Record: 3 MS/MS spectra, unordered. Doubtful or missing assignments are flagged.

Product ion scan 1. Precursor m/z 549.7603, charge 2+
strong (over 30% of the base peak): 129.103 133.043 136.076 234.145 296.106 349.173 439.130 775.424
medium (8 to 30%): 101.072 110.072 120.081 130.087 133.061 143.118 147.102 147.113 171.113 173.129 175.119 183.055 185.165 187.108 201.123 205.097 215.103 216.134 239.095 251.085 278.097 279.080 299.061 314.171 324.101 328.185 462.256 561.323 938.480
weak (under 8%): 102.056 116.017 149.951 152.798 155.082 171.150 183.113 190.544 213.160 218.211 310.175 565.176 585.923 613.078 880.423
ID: C(cam)YDVVLDSK [99%]
Intensity explained: 66%
Bonds covered: 8 of 8
Residues the ladder does not order: none
Fragment assignments:
147.113,y1+
234.145,y2+
349.173,y3+
462.256,y4+
561.323,y5+
775.424,y7+
938.480,y8+
324.101,b2+
439.130,b3+
129.103,y1-H2O+
130.087,y1-NH3+
216.134,y2-H2O+
133.043,a1+
296.106,a2+
185.165,int. VL-CO
187.108,int. DV-CO
213.160,int. VL
215.103,int. DV
314.171,int. DVV
328.185,int. VLD
136.076,immonium Y

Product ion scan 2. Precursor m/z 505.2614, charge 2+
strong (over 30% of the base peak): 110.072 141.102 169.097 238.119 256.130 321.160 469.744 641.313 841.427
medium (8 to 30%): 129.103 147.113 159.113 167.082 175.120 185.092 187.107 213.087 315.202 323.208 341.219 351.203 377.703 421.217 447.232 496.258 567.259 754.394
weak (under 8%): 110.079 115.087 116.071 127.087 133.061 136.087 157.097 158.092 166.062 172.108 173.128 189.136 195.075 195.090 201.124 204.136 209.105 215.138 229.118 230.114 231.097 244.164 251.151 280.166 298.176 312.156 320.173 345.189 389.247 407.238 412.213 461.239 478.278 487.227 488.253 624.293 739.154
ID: APSIHGGSGGR(me) [80%] or anything else [20%]
Fragment assignments:
189.136,y1+
447.232,y5+
641.313,y7+
321.160,y7++
754.394,y8+
377.703,y8++
841.427,y9+
421.217,y9++
469.744,y10++
169.097,b2+
256.130,b3+
172.108,y1-NH3+
487.227,y6-NH3+
624.293,y7-NH3+
312.156,y7-H2O++
412.213,y9-H2O++
238.119,b3-H2O+
351.203,b4-H2O+
141.102,a2+
496.258,precursor-H2O++
157.097,int. PS-CO
167.082,int. PS-H2O
173.128,int. SI-CO
185.092,int. PS
195.090,int. HG
201.124,int. SI
251.151,int. IH
280.166,int. PSI-H2O
298.176,int. PSI
110.072,immonium H

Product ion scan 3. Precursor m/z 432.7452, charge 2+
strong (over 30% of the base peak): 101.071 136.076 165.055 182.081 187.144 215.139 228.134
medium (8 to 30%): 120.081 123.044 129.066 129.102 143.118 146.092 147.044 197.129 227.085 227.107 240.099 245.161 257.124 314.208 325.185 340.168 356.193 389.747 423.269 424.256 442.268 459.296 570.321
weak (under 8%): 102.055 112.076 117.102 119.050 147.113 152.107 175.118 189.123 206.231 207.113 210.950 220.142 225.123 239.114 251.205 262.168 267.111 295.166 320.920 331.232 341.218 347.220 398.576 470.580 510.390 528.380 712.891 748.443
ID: TLVQQLY [95%]
Intensity explained: 56%
Bonds covered: 5 of 6
Residues the ladder does not order: T1-L2
Fragment assignments:
182.081,y1+
295.166,y2+
215.139,b2+
314.208,b3+
442.268,b4+
570.321,b5+
197.129,b2-H2O+
424.256,b4-H2O+
187.144,a2+
228.134,int. VQ
257.124,int. QQ
341.218,int. LVQ
356.193,int. VQQ
101.071,immonium Q
136.076,immonium Y

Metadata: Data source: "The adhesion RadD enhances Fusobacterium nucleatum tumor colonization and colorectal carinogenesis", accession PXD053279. The sample material stems from Homo sapiens. Conditions of this sample: strain: HCT116 (prey membrane proteins); material: streptavidin pull-down eluate; genotype: wild type F. nucleatum bait; treatment: bait: biotinylated F. nucleatum membrane proteins. Digestion protease: trypsin. Recorded with HCD fragmentation (instrument: Q Exactive HF).